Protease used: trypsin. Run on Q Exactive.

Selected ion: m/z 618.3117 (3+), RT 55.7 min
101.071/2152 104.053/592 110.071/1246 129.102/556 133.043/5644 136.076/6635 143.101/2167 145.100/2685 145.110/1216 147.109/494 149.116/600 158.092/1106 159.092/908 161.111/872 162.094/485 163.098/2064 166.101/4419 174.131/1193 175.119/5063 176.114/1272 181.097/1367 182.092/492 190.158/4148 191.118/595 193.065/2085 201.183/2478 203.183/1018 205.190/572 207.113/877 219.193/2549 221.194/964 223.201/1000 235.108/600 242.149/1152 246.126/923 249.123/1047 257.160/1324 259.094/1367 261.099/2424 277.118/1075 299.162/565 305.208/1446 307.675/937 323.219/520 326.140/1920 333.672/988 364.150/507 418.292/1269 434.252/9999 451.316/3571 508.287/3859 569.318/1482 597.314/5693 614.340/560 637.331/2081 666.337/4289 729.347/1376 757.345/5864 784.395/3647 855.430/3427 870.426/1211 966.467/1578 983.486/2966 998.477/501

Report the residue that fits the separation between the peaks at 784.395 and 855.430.
The residue mass of alanine (A) is 71.037, which matches the gap of 71.035.

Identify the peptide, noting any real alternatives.
(itraq8)-EYC(cam)IQAFESFVR (0.99)

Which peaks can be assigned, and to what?
ion	m/z
y1	175.119
y4	508.287
y5	637.331
y6	784.395
y7	855.430
y8	983.486
b1	434.252
b2	597.314
b3	757.345
b4	870.426
b5	998.477
y1-NH3	158.092
y2-NH3	257.160
y8-NH3	966.467
a2	569.318
a3	729.347
int SF-CO	207.113
int SF	235.108
int IQ	242.149
int FE-CO	249.123
int FE	277.118
int FES	364.150
imm Q	101.071
imm C(cam)	133.043
imm Y	136.076
cleaved tag	305.208

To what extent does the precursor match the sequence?
The m/z calculates to 618.3117, so the error is 0.0 ppm.

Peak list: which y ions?
y1, y4, y5, y6, y7 and y8.